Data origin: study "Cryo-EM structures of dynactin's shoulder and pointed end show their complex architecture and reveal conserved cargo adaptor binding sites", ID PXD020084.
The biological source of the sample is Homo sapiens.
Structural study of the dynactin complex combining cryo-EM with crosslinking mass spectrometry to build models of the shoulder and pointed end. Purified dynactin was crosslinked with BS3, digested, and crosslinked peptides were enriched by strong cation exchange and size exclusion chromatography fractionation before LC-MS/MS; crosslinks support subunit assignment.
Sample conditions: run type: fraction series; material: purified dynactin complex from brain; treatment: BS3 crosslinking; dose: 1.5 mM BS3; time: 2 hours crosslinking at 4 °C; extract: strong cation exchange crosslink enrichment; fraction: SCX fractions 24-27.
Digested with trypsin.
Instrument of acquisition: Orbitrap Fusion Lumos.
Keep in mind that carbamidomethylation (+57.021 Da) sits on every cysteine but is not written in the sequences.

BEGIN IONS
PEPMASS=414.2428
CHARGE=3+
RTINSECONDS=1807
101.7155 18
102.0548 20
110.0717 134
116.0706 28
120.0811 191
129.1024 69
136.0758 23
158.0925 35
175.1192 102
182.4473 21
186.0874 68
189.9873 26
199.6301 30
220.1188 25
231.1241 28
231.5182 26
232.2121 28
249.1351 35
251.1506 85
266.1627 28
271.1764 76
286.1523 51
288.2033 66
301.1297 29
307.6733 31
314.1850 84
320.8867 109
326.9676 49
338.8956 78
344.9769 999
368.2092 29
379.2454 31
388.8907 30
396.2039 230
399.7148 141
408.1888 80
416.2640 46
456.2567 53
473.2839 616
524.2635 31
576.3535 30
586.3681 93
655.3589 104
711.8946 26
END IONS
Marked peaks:
y1 +R: 175.1192
y2 +L: 288.2033
y3 +Q: 416.2640
y4 +G: 473.2839
y5 +L: 586.3681
b2 +KH: 266.1627
b3 +L: 379.2454
b5 +EF: 655.3589
y1-NH3: 158.0925
y2-NH3: 271.1764
y4-NH3: 456.2567
b2-NH3: 249.1351
immonium E: 102.0548
immonium H: 110.0717
immonium F: 120.0811
Possible sequences:
  KHLEFLGQLR, 99%
Formula: C57H93N17O14; Monoisotopic mass: 1239.7088 Da; Mass error: -1.8 ppm; Bonds covered: 7 of 9; Protein's organism: Homo sapiens